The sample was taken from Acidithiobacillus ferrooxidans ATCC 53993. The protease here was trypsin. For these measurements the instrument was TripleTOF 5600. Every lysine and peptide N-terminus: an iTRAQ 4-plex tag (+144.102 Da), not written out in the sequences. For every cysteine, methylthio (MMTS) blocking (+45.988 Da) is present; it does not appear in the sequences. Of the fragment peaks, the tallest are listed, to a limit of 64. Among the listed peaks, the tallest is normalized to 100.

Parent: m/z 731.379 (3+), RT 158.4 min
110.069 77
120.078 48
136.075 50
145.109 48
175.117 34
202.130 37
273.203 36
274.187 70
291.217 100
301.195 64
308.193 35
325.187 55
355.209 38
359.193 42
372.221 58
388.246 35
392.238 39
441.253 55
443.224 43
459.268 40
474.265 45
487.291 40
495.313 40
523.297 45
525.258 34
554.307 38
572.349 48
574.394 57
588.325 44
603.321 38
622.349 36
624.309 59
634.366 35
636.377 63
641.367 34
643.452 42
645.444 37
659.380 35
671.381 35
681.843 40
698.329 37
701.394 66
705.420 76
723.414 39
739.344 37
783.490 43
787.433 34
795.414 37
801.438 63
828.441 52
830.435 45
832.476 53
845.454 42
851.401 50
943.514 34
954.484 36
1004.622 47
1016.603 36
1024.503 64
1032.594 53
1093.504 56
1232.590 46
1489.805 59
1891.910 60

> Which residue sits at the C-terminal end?
Arginine, i.e. R.

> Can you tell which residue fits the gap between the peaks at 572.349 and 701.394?
The difference is 129.045, which corresponds to glutamate (E), residue mass 129.043.

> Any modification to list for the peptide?
Modifications to report: none.

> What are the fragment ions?
175.117 y1 +R; 274.187 y2 +V; 474.265 y4 +AE; 603.321 y5 +E; 1093.504 y9; 681.843 y11 2+ +LR; 1891.910 y16; 202.130 b1 +G; 301.195 b2 +V; 459.268 b4 +AS; 572.349 b5 +L; 701.394 b6 +E; 830.435 b7 +E; 943.514 b8 +L; 671.381 b11 2+ +REL; 795.414 b13 2+ +CV; 1232.590 y10-NH3; 441.253 b4-H2O; 273.203 a2; 145.109 whole tag

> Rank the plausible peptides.
GVASLEELRELCVEAEVR
Match probability: 99%
Other contenders: none in contention

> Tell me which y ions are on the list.
y1, y2, y4, y5, y9, y11 and y16.